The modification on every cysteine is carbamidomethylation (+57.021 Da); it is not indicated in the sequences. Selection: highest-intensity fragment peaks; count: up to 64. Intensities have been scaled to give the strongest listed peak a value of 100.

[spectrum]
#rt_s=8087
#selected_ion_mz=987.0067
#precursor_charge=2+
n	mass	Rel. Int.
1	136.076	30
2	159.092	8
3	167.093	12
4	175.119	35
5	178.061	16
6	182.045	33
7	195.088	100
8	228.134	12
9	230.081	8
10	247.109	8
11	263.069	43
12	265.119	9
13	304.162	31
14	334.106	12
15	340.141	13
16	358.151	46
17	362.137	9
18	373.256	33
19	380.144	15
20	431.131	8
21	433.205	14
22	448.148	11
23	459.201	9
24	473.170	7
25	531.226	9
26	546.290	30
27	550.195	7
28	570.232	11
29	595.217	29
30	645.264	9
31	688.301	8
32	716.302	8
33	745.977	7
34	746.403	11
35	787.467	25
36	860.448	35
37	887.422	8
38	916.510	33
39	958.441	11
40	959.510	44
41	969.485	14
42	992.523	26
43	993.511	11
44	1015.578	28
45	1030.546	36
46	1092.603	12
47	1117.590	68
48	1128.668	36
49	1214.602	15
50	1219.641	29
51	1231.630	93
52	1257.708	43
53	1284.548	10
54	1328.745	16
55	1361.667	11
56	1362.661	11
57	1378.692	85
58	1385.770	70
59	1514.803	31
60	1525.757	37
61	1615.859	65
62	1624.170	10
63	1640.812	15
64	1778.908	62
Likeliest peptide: GHYTEGAELVESVIDVVR
Certainty: 50%
Not ruled out: GHYTEGAELVESVLDVVR - 50%
I/L variants: identical fragment masses.
Measured neutral mass: 1971.999 Da
Annotation, assuming the first: 175.119 (y1); 373.256 (y3); 787.467 (y7); 916.510 (y8); 1015.578 (y9); 1128.668 (y10); 1257.708 (y11); 1328.745 (y12); 1385.770 (y13); 1514.803 (y14); 1615.859 (y15); 1778.908 (y16); 195.088 (b2); 358.151 (b3); 459.201 (b4); 645.264 (b6); 716.302 (b7); 340.141 (b3-H2O); 570.232 (b5-H2O); 167.093 (a2); 688.301 (a7); 247.109 (YT-H2O internal); 265.119 (YT internal); 136.076 (immonium Y)

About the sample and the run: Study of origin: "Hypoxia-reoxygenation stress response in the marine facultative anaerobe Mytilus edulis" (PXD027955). The biological source of the sample is Mytilus edulis. Sample conditions: material: digestive gland mitochondria; extract: phosphoprotein enrichment; treatment: hypoxia-reoxygenation (10 min anoxia, 15 min reoxygenation). enzyme=trypsin. Instrument | Q Exactive.